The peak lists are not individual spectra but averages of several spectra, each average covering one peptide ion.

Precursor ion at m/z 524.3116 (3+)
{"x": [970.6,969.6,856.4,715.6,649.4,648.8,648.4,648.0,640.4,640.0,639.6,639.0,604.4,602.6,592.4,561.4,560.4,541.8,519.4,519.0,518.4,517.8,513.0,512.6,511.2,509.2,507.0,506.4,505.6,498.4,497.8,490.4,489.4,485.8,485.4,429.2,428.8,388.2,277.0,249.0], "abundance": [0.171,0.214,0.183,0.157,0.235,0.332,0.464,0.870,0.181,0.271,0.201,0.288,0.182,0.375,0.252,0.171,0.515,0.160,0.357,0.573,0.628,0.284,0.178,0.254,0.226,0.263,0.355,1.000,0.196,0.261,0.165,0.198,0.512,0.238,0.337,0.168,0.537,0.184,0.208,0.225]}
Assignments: 388.2 y3+, 428.8 b8++, 485.4 b9++, 489.4 y4+, 490.4 y4+ M+1, 506.4 y9++, 518.4 precursor-H2O+++, 541.8 b10++, 560.4 b5+, 561.4 b5+ M+1, 592.4 b11++, 602.6 y5+, 604.4 y11++, 639.0 y12-H2O++, 648.0 y12++, 715.6 y6+, 856.4 b8+, 969.6 b9+
Leading candidate: YISPVPQALLTLQK (0.99)
Modified residues: none
Chemical formula: C74H123N17O20
Calculated mass: 1569.9130 Da
Explained intensity: 54%
Stretches of unproven order: Y1-I2, P4-V5, P6-A8, L12-K14

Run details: The sample analysed here came from Danio rerio. The fragmentation method was CID. Fragments were measured at unit resolution, so match them within 0.5 m/z.